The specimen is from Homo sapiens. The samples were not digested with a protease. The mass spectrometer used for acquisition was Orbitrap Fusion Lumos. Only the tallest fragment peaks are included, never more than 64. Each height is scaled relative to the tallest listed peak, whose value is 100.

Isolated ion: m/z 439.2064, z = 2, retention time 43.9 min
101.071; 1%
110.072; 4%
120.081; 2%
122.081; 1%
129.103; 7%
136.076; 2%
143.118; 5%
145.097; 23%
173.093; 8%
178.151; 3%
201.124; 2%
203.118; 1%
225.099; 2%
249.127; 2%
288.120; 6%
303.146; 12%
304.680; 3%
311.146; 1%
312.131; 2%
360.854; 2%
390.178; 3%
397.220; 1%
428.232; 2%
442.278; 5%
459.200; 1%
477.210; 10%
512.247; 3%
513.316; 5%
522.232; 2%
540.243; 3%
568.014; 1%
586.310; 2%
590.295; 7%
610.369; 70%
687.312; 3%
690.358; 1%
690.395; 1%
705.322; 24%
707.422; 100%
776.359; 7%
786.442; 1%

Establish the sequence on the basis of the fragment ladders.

Precursor at m/z 439.2064 and 2+, hence neutral mass 876.398 Da.

y series (read from the C-terminus; start 19.018, water plus a proton):
y2 303.146: +284.128 = perhaps F + H (order unknown)
y3 390.178: +87.032 = S
y4 477.210: +87.032 = S
y5 590.295: +113.085 = L/I
y6 705.322: +115.027 = D
y7 776.359: +71.037 = A
From the final y ion to the full peptide (MH+): 101.05 = T

With a proton (1.007) as the starting point, the b ladder from the N-terminus reads:
b2 173.093: +172.086 = perhaps A + T (order unknown)
b3 288.120: +115.027 = D

Combined: TADLSS(284.128 Da). These steps give only the mass of each gap. L = Leu or Ile.

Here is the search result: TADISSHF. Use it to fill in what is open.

284.128: HF, 284.127 by calculation
Its calculated mass is 876.398 Da, and the precursor gives 876.398.

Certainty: very high
Fragment assignments:
y2	303.146
y3	390.178
y4	477.210
y5	590.295
y6	705.322
y7	776.359
b2	173.093
b3	288.120
y4-H2O	459.200
y6-H2O	687.312
a2	145.097
internal-SSH	312.131
imm. H	110.072
imm. F	120.081